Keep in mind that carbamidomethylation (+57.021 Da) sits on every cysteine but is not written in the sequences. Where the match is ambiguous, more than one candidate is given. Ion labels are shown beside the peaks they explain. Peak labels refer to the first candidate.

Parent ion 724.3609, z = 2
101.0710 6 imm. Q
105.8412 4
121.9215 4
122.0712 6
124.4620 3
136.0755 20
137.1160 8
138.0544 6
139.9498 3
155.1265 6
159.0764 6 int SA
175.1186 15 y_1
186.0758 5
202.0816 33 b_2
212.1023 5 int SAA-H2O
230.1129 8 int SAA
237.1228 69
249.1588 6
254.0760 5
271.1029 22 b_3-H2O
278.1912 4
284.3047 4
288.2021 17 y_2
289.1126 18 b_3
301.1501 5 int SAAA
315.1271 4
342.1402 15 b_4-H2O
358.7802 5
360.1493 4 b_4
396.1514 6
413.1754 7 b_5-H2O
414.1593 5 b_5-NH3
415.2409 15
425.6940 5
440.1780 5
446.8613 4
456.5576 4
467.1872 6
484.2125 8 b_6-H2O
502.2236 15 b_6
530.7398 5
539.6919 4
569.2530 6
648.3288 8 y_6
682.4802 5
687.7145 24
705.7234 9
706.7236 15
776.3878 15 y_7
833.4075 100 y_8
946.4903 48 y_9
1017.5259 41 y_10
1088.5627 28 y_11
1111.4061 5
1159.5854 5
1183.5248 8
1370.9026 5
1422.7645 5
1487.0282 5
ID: SNSAAAIGQSSGELR
Estimated probability: 99%
Molecular formula: C57H98N20O24 | Calculated mass: 1446.7063 Da | Error: +0.7 ppm | Protein: Beta-1,4-galactosyltransferase 1 (B4GALT1, P15291) | Protein positions: 64-78 | Species: Homo sapiens | Precursor neutral mass: 1446.707 Da

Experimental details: Sample source (organism): Homo sapiens. Sample details: strain: MDA-MB-231; material: conditioned medium (secretome); method: SILAC, Q Exactive. Acquired with HCD fragmentation.